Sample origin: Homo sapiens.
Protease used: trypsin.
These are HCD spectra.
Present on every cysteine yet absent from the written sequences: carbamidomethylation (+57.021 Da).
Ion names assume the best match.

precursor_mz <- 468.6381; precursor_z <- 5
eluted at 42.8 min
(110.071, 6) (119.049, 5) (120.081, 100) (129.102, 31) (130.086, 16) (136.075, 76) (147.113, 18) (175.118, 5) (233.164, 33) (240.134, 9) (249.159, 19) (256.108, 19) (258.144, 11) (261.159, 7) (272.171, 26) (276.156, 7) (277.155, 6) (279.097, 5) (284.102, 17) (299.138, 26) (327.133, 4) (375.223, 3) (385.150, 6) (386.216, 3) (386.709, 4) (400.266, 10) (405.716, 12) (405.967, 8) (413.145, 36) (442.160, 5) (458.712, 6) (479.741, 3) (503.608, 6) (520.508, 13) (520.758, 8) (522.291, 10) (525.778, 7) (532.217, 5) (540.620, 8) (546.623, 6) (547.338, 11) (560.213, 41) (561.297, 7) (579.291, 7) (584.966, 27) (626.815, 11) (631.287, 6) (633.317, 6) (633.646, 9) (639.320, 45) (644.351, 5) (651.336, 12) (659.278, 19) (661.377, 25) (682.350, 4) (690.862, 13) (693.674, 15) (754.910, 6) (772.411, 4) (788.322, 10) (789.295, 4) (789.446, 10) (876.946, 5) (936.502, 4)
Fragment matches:
imm. F	120.081
imm. Y	136.075
y1	175.118
a2	233.164
internal-EK-H2O	240.134
internal-LY-CO	249.159
internal-EK	258.144
b2	261.159
y2	272.171
internal-LY	277.155
internal-YD	279.097
internal-YY-CO	299.138
internal-YY	327.133
y6-NH3(2+)	386.709
y3	400.266
internal-YYD	442.160
y12(3+)	503.608
y8(2+)	525.778
y13(3+)	546.623
y4	547.338
y9(2+)	561.297
y14(3+)	584.966
y10(2+)	626.815
y15(3+)	639.320
y5-NH3	644.351
y5	661.377
y11-NH3(2+)	682.350
y11(2+)	690.862
y16(3+)	693.674
y12(2+)	754.910
y6-NH3	772.411
y14(2+)	876.946
y7	936.502
Possible peptides:
1. FLYYDEKKMANFQNFKPR 99%
Chemical formula: C110H159N27O28S
Precursor error: -1.2 ppm
Matched intensity: 60%
Cleavages seen: 15 of 17
Protein match: Hypoxia-inducible factor 1-alpha inhibitor (HIF1AN, Q9NWT6)
Taxon: Homo sapiens
Neutral mass: 2338.154 Da
Order taken from the database: F1-L2, F12-Q13